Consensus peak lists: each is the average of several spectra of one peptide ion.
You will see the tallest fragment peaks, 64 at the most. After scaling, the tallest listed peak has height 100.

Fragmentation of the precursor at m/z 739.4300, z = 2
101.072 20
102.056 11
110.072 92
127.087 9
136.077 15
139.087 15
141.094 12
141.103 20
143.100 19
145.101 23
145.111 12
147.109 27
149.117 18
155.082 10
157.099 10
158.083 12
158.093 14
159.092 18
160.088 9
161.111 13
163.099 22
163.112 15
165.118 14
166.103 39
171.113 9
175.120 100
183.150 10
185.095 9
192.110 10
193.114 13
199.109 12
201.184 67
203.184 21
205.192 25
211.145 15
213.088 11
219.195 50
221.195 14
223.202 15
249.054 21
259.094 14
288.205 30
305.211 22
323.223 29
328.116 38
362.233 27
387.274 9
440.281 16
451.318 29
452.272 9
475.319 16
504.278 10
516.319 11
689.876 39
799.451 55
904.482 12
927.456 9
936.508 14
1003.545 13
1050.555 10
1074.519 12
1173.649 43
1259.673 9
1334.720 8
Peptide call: [+304.2054]-GIVSIAELTDR
Certainty: 0.99
Other possibilities: none in contention
Mods: an iTRAQ 8-plex tag on the N-terminus
Molecular formula: C57[13C]7H112N17[15N]O21
Residues the ladder does not order: S4-E7, L8-D10
Identified fragments:
* 175.120 = y1
* 362.233 = b1
* 305.211 = whole tag
* 475.319 = b2
* 158.093 = y1-NH3
* 1003.545 = y9
* 904.482 = y8
* 102.056 = immonium E
* 504.278 = y4

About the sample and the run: Biological source: Escherichia coli. The fragmentation method was HCD.